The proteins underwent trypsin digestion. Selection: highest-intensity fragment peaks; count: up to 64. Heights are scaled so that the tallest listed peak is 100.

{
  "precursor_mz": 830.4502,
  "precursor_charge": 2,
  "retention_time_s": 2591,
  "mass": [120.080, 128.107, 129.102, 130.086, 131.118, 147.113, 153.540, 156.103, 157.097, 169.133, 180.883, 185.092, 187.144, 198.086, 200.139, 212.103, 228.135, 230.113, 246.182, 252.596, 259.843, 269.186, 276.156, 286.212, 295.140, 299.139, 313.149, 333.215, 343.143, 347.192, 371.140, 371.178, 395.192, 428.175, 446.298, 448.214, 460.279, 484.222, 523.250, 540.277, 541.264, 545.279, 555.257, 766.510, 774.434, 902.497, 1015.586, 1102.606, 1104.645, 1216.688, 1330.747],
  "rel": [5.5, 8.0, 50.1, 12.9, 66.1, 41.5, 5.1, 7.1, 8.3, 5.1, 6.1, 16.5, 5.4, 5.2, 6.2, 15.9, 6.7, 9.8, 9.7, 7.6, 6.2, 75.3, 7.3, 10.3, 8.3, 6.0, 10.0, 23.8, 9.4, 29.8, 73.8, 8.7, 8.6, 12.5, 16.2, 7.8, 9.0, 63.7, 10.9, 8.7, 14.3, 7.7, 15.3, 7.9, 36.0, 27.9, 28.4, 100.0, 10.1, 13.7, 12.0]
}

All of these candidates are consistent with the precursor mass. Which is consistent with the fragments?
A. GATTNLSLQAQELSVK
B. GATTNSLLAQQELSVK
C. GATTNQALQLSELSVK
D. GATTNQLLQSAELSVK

GATTNLSLQAQELSVK, choice A.

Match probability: 0.99
Peak annotations: {"y1 +K": 147.11, "y2 +V": 246.18, "y3 +S": 333.22, "y4 +L": 446.30, "y7 +AQE": 774.43, "y8 +Q": 902.50, "y9 +L": 1015.59, "y10 +S": 1102.61, "b3 +GAT": 230.11, "y1-H2O": 129.10, "y1-NH3": 130.09, "b3-H2O": 212.10, "b4-H2O": 313.15, "b5-NH3": 428.18, "b6-H2O": 540.28, "b6-NH3": 541.26}